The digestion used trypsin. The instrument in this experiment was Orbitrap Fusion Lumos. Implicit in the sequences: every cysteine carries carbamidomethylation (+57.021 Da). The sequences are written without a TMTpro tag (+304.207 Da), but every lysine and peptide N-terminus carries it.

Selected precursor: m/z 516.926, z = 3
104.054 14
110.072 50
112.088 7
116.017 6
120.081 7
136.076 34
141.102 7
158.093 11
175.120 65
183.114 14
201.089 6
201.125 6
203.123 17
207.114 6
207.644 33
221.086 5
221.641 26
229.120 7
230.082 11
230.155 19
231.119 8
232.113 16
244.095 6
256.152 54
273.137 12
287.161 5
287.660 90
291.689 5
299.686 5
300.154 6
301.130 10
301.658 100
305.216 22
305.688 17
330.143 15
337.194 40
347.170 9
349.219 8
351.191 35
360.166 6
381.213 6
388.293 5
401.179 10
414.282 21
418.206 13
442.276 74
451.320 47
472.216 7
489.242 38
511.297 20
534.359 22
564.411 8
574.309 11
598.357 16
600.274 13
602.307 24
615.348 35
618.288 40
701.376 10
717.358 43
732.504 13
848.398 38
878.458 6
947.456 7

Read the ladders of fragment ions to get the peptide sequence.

The neutral mass of the precursor (m/z 516.926, 3+) is 1547.756 Da.

y ions, from the C-terminus, starting at water plus a proton (19.018):
y1 175.120: +156.102 = R
y3 347.170: +172.050 = a mass that would fit D + G
y4 418.206: +71.036 = A
y5 489.242: +71.036 = A
y6 618.288: +129.046 = E
y7 717.358: +99.070 = V
y8 848.398: +131.040 = M
Difference between MH+ and the last y ion: 700.37 = an unresolved gap

With a proton (1.007) as the starting point, the b ladder from the N-terminus reads:
b1 442.276: +441.269 = H with the terminal +304.21
b2 602.307: +160.031 = C(+57.02)
b3 701.376: +99.069 = V

From these steps alone: HCVMVEAA<gap 172.050>R.

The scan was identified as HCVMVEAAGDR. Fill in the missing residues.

GD weighs 172.048, for the gap of 172.050.
Peptide mass: 1547.751 Da (calculated).

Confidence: 99%
Interpreted peaks: 175.120 = y1, 347.170 = y3, 418.206 = y4, 489.242 = y5, 618.288 = y6, 717.358 = y7, 848.398 = y8, 442.276 = b1, 221.641 = b1^2+, 602.307 = b2, 301.658 = b2^2+, 701.376 = b3, 351.191 = b3^2+, 158.093 = y1-NH3, 330.143 = y3-NH3, 401.179 = y4-NH3, 472.216 = y5-NH3, 600.274 = y6-H2O, 414.282 = a1, 574.309 = a2, 201.089 = EA internal, 201.125 = VE-CO internal, 203.123 = VM-CO internal, 229.120 = VE internal, 231.119 = VM internal, 244.095 = AGD internal, 300.154 = VEA internal, 104.054 = imm(M), 110.072 = imm(H), 112.088 = imm(R-NH3), 305.216 = whole tag